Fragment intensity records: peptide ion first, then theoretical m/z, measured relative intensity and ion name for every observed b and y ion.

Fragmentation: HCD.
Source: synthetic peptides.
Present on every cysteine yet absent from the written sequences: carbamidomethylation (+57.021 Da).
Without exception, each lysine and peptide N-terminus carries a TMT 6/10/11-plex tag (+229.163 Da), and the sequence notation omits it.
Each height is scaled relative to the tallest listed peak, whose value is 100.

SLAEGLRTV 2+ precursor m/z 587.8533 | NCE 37
peak 858.504 38 y8
peak 800.472 43 b6
peak 745.420 32 y7
peak 687.387 97 b5
peak 674.383 11 y6
peak 630.366 89 b4
peak 545.341 86 y5
peak 529.314 36 b8^2+
peak 501.323 60 b3
peak 478.790 100 b7^2+
peak 430.286 40 b2
peak 375.235 11 y3
peak 317.202 51 b1
peak 219.134 47 y2
peak 118.086 8 y1

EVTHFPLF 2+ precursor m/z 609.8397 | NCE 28
peak 843.456 100 b5
peak 696.388 83 b4
peak 559.329 22 b3
peak 527.300 39 b7^2+
peak 523.292 13 y4
peak 470.758 22 b6^2+
peak 458.281 5 b2
peak 422.232 57 b5^2+
peak 376.223 88 y3
peak 359.213 8 b1
peak 348.698 59 b4^2+
peak 279.170 16 y2

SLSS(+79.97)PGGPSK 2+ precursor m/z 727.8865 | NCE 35
peak 771.456 100 y6
peak 674.403 12 y5
peak 617.382 28 y4
peak 560.361 23 y3
peak 517.318 21 b3
peak 463.308 8 y2
peak 430.286 34 b2
peak 376.276 45 y1
peak 317.202 37 b1

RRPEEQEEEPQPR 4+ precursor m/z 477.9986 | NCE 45
peak 755.368 3 y6
peak 642.331 5 b8^2+
peak 626.326 5 y5
peak 577.809 15 b7^2+
peak 542.372 4 b2
peak 513.288 18 b6^2+
peak 497.283 87 y4
peak 449.259 42 b5^2+
peak 400.230 17 y3
peak 386.271 3 b1
peak 385.542 2 b7^3+
peak 384.738 18 b4^2+
peak 342.528 10 b6^3+
peak 299.842 11 b5^3+
peak 272.172 100 y2
peak 271.690 3 b2^2+
peak 256.827 18 b4^3+
peak 249.145 8 y4^2+
peak 175.119 65 y1

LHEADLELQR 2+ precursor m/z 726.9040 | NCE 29
peak 1278.689 23 b9
peak 1150.631 16 b8
peak 1110.554 74 y9
peak 1037.547 38 b7
peak 973.495 27 y8
peak 908.504 4 b6
peak 844.452 25 y7
peak 795.420 86 b5
peak 773.415 7 y6
peak 680.393 8 b4
peak 658.388 100 y5
peak 639.848 10 b9^2+
peak 609.356 27 b3
peak 575.819 11 b8^2+
peak 555.781 22 y9^2+
peak 545.304 3 y4
peak 519.277 28 b7^2+
peak 480.313 20 b2
peak 454.756 4 b6^2+
peak 416.262 34 y3
peak 398.214 5 b5^2+
peak 343.254 54 b1
peak 175.119 27 y1

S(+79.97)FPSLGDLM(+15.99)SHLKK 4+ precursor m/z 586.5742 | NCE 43
peak 1013.454 22 b7
peak 898.427 4 b6
peak 846.618 7 y3
peak 808.484 5 y10^2+
peak 751.942 7 y9^2+
peak 728.322 18 b4
peak 665.918 6 y7^2+
peak 609.376 14 y6^2+
peak 544.237 25 b2
peak 535.858 100 y5^2+
peak 501.630 3 y9^3+
peak 492.342 59 y4^2+
peak 444.281 7 y7^3+
peak 423.812 84 y3^2+
peak 406.586 9 y6^3+
peak 397.169 30 b1
peak 376.276 65 y1
peak 367.270 49 y2^2+
peak 357.574 10 y5^3+
peak 328.564 19 y4^3+